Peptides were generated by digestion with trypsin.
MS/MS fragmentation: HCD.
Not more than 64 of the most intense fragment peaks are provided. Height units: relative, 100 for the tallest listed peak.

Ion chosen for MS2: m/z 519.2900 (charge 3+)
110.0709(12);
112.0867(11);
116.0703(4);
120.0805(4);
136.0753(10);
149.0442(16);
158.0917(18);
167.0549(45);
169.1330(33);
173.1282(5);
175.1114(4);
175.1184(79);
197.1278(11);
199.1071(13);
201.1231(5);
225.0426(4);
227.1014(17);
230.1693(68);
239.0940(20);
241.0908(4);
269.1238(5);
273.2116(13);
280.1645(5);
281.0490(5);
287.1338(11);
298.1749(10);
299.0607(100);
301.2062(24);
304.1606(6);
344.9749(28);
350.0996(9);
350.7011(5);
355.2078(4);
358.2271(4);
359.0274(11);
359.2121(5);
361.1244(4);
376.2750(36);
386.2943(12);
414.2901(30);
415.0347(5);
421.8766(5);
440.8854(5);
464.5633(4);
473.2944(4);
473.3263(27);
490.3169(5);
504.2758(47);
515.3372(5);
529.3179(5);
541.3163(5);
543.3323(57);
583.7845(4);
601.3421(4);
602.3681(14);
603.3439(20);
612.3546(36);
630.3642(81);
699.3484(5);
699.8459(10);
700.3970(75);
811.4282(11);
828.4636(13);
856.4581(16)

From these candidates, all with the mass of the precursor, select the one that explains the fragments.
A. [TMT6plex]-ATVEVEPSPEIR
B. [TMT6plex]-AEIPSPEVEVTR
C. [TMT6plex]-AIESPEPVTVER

Answer C: [TMT6plex]-AIESPEPVTVER.

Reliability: firm
Explained peaks: 112.0867 = imm R-17; 158.0917 = y1-17; 169.1330 = internal PV-28; 173.1282 = internal VT-28; 175.1184 = y1; 197.1278 = internal PV; 199.1071 = internal PE-28; 201.1231 = internal VT; 227.1014 = internal PE; 230.1693 = tag ion; 273.2116 = a1; 280.1645 = internal PVT-18; 287.1338 = y2-17; 298.1749 = internal PVT; 301.2062 = b1; 304.1606 = y2; 350.7011 = y6^2; 386.2943 = a2; 414.2901 = b2; 504.2758 = y4; 515.3372 = a3; 543.3323 = b3; 602.3681 = a4; 603.3439 = y5; 612.3546 = b4-18; 630.3642 = b4; 700.3970 = y6; 811.4282 = y7-18; 828.4636 = a6; 856.4581 = b6